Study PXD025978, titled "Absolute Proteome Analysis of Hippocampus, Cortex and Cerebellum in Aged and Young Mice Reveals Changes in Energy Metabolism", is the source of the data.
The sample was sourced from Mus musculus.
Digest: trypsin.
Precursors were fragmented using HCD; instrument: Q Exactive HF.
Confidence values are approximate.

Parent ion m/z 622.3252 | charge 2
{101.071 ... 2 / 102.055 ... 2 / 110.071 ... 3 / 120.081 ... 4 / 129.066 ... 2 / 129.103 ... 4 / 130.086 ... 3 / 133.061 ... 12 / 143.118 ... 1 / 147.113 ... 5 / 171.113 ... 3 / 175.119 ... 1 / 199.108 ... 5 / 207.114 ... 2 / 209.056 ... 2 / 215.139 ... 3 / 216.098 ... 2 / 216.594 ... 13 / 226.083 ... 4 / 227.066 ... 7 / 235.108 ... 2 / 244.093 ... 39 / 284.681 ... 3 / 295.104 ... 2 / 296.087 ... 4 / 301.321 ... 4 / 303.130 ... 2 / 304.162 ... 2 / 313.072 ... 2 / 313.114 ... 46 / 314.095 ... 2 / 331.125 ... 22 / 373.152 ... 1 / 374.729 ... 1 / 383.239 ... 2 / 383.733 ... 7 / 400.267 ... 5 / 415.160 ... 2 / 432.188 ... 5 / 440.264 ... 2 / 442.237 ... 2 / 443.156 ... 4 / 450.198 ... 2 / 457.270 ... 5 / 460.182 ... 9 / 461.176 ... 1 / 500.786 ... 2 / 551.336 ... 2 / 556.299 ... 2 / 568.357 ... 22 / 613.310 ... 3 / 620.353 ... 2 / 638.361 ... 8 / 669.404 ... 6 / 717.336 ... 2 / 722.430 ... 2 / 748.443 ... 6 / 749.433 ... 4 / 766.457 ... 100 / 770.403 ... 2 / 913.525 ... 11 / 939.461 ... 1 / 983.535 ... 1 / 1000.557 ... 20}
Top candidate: DQSFPTPAPRK
Probability correct: 0.99
Next best: none
Mods: none
Molecular formula: C55H86N16O17
Calculated mass: 1242.6357 Da
Bonds covered: 7 of 10
Precursor neutral mass: 1242.636 Da
Identified fragments: 766.457 [y7]; 313.114 [b3-H2O]; 244.093 [b2]; 331.125 [b3]; 568.357 [y5]; 1000.557 [y9]; 913.525 [y8]; 460.182 [b4-H2O]; 227.066 [b2-NH3]; 383.733 [y7 2+]; 669.404 [y6]; 748.443 [y7-H2O]; 147.113 [y1]; 400.267 [y3]; 199.108 [int(PT)]; 457.270 [y8 2+]; 120.081 [F immonium]; 226.083 [b2-H2O]; 129.103 [y1-H2O]; 749.433 [y7-NH3]; 130.086 [y1-NH3]; 171.113 [int(PT-CO)]; 284.681 [y5 2+]; 216.098 [a2]; 207.114 [int(SF-CO)]; 556.299 [y10-NH3 2+]; 383.239 [y3-NH3]; 303.130 [a3]; 620.353 [int(PTPAPR)]; 235.108 [int(SF)]; 551.336 [y5-NH3]; 314.095 [b3-NH3]; 500.786 [y9 2+]; 101.071 [Q immonium]; 983.535 [y9-NH3]; 374.729 [y7-H2O 2+]